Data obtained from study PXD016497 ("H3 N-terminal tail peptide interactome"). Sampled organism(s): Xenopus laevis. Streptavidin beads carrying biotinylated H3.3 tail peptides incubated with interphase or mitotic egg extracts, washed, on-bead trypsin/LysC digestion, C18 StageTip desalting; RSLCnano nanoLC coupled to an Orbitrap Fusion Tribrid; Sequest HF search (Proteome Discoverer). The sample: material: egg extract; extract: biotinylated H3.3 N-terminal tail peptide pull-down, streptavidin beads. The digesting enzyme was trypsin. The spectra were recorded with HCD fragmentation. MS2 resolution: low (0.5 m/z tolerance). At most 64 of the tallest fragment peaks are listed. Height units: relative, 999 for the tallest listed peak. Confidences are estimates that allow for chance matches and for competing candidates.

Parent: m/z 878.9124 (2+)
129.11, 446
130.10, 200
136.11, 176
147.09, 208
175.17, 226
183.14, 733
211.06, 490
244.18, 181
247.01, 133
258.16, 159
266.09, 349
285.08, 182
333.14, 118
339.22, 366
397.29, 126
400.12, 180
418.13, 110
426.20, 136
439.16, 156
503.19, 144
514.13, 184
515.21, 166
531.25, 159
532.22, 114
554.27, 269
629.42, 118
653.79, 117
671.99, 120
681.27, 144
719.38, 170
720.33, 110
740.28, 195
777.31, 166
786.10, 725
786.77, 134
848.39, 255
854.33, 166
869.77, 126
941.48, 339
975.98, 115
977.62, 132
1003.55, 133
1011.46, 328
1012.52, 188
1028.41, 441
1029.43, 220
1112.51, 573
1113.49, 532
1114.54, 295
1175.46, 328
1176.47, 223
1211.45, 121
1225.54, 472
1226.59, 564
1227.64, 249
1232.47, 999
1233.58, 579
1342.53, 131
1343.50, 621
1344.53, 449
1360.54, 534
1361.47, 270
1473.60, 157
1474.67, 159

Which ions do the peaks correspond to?
mz,ion
147.09,y1 +K
439.16,y3 +YE
740.28,y5 +WD
854.33,y6 +N
941.48,y7 +S
1028.41,y8 +S
1175.46,y9 +F
1232.47,y10 +G
1360.54,y11 +Q
681.27,y11++
1473.60,y12 +I
786.10,y13++ +P
397.29,b4
129.11,y1-H2O
258.16,y2-H2O
1342.53,y11-H2O
1343.50,y11-NH3
266.09,b3-H2O
554.27,y4 or a6
869.77,parent-H2O++
136.11,immonium Y
1029.43,y8 isotope
1176.47,y9 isotope
1233.58,y10 isotope
1344.53,y11-NH3 isotope
1361.47,y11 isotope
1474.67,y12 isotope

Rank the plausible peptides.
VSPIQGFSSNWDYEK
Estimated confidence: 99%